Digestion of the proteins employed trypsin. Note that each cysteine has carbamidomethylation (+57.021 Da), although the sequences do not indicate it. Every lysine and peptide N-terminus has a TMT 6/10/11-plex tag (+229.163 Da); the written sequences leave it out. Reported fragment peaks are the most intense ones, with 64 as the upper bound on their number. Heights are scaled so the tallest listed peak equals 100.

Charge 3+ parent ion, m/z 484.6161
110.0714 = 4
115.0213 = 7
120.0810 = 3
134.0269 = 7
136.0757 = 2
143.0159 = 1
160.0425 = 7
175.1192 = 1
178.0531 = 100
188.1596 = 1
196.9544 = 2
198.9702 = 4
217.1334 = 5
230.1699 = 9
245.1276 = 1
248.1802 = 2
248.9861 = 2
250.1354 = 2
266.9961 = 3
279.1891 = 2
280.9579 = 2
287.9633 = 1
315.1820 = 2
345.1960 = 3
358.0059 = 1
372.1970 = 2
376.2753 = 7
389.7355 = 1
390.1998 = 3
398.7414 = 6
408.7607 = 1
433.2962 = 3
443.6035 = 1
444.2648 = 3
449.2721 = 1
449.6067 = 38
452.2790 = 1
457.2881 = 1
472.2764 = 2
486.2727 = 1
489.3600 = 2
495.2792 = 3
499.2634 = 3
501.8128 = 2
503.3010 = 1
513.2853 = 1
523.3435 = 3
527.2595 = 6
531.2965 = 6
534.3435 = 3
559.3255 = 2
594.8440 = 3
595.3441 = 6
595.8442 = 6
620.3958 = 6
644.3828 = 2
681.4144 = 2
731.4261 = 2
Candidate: unidentified